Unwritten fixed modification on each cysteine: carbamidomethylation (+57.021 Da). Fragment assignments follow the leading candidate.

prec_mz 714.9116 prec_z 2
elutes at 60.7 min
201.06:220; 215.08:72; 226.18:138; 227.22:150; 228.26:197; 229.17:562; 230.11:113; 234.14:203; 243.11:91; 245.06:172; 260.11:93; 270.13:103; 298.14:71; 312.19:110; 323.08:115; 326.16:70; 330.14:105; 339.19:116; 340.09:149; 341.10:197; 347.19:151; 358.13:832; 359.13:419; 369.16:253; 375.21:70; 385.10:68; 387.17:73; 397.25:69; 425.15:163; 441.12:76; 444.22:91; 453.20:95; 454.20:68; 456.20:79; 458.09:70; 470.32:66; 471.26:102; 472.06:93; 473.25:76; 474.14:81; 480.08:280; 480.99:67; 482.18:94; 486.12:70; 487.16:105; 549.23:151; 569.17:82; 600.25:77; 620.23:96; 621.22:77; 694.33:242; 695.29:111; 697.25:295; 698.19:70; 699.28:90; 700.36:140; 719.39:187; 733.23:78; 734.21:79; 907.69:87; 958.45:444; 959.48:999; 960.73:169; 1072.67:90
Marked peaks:
260.11 → y2
620.23 → y5
733.23 → y6
958.45 → y8
229.17 → b2
358.13 → b3
471.26 → b4
243.11 → y2-NH3
456.20 → y4-NH3
340.09 → b3-H2O
453.20 → b4-H2O
201.06 → a2
330.14 → a3
341.10 → y3-H2O or b3-NH3
Top candidate: IDELPQLFNVLK
Match probability: 99%
Not ruled out: n/a
Modified residues: none
Calculated mass: 1427.8024 Da
Explained intensity: 31%
Neutral mass: 1427.809 Da
Residues the ladder does not order: I1-D2, P5-Q6, F8-V10, L11-K12

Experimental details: Species: Bacillus subtilis subsp. subtilis NCIB 3610 = ATCC 6051 = DSM 10. Protein digestion was performed with trypsin. Fragmented by HCD. Low-resolution MS/MS; allow 0.5 m/z on fragment masses.